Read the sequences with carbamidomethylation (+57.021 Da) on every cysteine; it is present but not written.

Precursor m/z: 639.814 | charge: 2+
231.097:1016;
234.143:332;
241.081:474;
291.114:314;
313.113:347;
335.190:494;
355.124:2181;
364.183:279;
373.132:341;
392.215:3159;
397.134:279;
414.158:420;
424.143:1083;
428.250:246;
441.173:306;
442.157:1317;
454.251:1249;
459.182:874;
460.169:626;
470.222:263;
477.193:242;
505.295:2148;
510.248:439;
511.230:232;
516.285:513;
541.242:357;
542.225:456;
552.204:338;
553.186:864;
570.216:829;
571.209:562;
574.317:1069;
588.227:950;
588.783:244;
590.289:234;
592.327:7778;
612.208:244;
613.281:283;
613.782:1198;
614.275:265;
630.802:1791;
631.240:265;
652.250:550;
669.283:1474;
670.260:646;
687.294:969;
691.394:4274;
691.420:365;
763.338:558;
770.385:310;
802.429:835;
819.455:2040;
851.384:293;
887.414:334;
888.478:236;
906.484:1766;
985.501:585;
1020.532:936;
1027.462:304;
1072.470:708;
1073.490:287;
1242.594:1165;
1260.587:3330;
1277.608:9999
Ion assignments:
- 231.097: a2
- 234.143: y2
- 241.081: b2-H2O
- 335.190: y3
- 355.124: b3-H2O
- 373.132: b3
- 392.215: y4
- 428.250: internal-QVSL
- 442.157: b4-H2O
- 459.182: internal-ENSQ
- 460.169: b4
- 505.295: y5
- 570.216: b5-H2O
- 571.209: b5-NH3
- 574.317: y6-H2O
- 588.227: b5
- 592.327: y6
- 630.802: prec-H2O²⁺
- 669.283: b6-H2O
- 670.260: b6-NH3
- 687.294: b6
- 691.394: y7
- 802.429: y8-NH3
- 819.455: y8
- 887.414: b8
- 888.478: y9-H2O
- 906.484: y9
- 1020.532: y10
- 1027.462: b10-H2O
First choice: EENSQVSLGTSK
Conf.: almost certain
Modifications: none
Calculated mass: 1277.6099 Da
Intensity explained: 58%
Cleavages seen: 9 of 11
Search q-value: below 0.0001
Protein: DNA topoisomerase 1 (TOP1, P04786)
Taxon: Saccharomyces cerevisiae
Measured neutral mass: 1277.613 Da

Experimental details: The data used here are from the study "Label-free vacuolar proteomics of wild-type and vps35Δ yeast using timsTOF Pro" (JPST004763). Taxonomy: Saccharomyces cerevisiae. Isolated vacuoles digested with the iST kit; label-free DDA-PASEF on a timsTOF Pro; searched against UniProt yeast with PEAKS Studio X at 1% FDR. Sample details: strain: BY4741; material: isolated vacuoles; genotype: vps35 deletion; time: stationary phase. The sample was digested using trypsin. Spectra from timsTOF Pro.